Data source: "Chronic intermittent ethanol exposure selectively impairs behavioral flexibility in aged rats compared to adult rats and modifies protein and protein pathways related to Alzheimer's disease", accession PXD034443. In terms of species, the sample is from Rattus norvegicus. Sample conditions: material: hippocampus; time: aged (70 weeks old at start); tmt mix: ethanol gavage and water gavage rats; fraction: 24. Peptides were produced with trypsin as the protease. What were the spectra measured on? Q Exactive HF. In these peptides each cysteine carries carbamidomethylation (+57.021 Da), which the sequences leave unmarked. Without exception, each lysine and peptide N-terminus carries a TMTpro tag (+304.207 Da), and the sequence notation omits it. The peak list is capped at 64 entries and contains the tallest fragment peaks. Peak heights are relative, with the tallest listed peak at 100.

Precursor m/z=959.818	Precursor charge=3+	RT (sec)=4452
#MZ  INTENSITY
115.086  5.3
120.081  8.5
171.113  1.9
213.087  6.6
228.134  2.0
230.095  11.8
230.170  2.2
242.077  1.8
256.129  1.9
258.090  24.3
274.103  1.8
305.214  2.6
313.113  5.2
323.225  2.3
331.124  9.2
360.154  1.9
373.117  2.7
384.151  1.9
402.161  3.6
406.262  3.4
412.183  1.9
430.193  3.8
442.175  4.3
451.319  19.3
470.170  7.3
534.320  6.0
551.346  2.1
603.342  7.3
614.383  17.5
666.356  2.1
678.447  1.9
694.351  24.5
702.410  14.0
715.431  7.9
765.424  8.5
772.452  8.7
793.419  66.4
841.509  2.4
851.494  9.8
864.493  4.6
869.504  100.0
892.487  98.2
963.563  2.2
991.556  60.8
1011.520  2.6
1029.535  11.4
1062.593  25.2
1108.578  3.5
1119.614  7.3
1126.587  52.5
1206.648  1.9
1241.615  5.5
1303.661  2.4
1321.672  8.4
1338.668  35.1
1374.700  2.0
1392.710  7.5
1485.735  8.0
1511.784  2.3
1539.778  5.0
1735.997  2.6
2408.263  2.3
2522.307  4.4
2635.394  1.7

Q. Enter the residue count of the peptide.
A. Peptide length = 21 residues.

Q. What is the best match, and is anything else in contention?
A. TQCVVVAGSDAFPDPCPGTYK
Chance of being right: 99%

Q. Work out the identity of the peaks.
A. {"immonium F": 120.081, "internal VA": 171.113, "internal PD": 213.087, "internal VAG": 228.134, "internal PC-CO": 230.095, "internal PGT": 256.129, "internal PC": 258.090, "internal SDA": 274.103, "cleaved tag": 305.214, "internal AGSD": 331.124, "internal FPD": 360.154, "internal DPC": 373.117, "b1": 406.262, "y1": 451.319, "internal PDPC": 470.170, "b2": 534.320, "y2": 614.383, "a3": 666.356, "b3": 694.351, "y3": 715.431, "a4": 765.424, "y4": 772.452, "b4": 793.419, "y5-H2O": 851.494, "a5": 864.493, "y5": 869.504, "b5": 892.487, "a6": 963.563, "b6": 991.556, "y6-H2O": 1011.520, "y6": 1029.535, "b7": 1062.593, "y7-H2O": 1108.578, "b8": 1119.614, "y7": 1126.587, "b9": 1206.648, "y8": 1241.615, "b10-H2O": 1303.661, "b10": 1321.672, "y9": 1338.668, "b11-H2O": 1374.700, "b11": 1392.710, "y10": 1485.735, "a12": 1511.784, "b12": 1539.778}

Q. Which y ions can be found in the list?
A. y1, y2, y3, y4, y5, y6, y7, y8, y9 and y10.

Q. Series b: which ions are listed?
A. b1, b2, b3, b4, b5, b6, b7, b8, b9, b10, b11 and b12.

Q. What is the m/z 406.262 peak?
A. m/z 406.262 is identified as b1, representing the first residue (T), charge 1+.

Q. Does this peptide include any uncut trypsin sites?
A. No, none.